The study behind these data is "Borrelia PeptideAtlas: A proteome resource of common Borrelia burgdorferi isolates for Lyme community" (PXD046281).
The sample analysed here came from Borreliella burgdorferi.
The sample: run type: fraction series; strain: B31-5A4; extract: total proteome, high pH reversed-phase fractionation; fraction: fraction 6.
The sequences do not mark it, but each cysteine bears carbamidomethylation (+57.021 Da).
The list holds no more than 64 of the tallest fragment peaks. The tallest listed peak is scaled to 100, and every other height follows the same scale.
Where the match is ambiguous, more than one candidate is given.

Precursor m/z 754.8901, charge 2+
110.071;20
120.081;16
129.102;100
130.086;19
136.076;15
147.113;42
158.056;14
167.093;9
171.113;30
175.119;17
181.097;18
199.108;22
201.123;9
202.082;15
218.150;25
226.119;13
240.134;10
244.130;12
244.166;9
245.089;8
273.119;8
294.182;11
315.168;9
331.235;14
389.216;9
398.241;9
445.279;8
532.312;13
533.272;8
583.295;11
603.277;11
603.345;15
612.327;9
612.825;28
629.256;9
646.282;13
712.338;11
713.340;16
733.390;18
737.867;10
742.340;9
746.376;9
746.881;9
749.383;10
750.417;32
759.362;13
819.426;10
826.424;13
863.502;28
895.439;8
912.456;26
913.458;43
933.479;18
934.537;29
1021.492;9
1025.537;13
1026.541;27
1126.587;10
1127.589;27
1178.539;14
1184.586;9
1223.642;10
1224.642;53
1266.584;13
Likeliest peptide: (ac)-N(deam)SSDKAIFASNLAK
How sure: highly likely
Modified residues: acetylation on the N-terminus and deamidation on N1
Formula: C65H105N17O24
Monoisotopic mass: 1507.7518 Da
Bond coverage: 9 of 13
Stretches of unproven order: N1-K5
What each peak is:
110.071;20 "n/a"
120.081;16 "imm(F)"
129.102;100 "y1-H2O"
130.086;19 "y1-NH3"
136.076;15 "n/a"
147.113;42 "y1"
158.056;14 "n/a"
167.093;9 "n/a"
171.113;30 "n/a"
175.119;17 "n/a"
181.097;18 "n/a"
199.108;22 "n/a"
201.123;9 "y2-NH3"
202.082;15 "n/a"
218.150;25 "y2"
226.119;13 "n/a"
240.134;10 "n/a"
244.130;12 "n/a"
244.166;9 "n/a"
245.089;8 "n/a"
273.119;8 "internal ASN"
294.182;11 "n/a"
315.168;9 "internal DKA"
331.235;14 "y3"
389.216;9 "n/a"
398.241;9 "n/a"
445.279;8 "y4"
532.312;13 "y5"
533.272;8 "n/a"
583.295;11 "n/a"
603.277;11 "n/a"
603.345;15 "y6"
612.327;9 "n/a"
612.825;28 "n/a"
629.256;9 "n/a"
646.282;13 "n/a"
712.338;11 "n/a"
713.340;16 "n/a"
733.390;18 "y7-NH3"
737.867;10 "n/a"
742.340;9 "n/a"
746.376;9 "parent-NH3 2+"
746.881;9 "parent-NH3 2+ isotope"
749.383;10 "n/a"
750.417;32 "y7"
759.362;13 "b7"
819.426;10 "n/a"
826.424;13 "n/a"
863.502;28 "y8"
895.439;8 "n/a"
912.456;26 "n/a"
913.458;43 "n/a"
933.479;18 "n/a"
934.537;29 "y9"
1021.492;9 "n/a"
1025.537;13 "n/a"
1026.541;27 "n/a"
1126.587;10 "n/a"
1127.589;27 "n/a"
1178.539;14 "b11"
1184.586;9 "n/a"
1223.642;10 "n/a"
1224.642;53 "n/a"
1266.584;13 "n/a"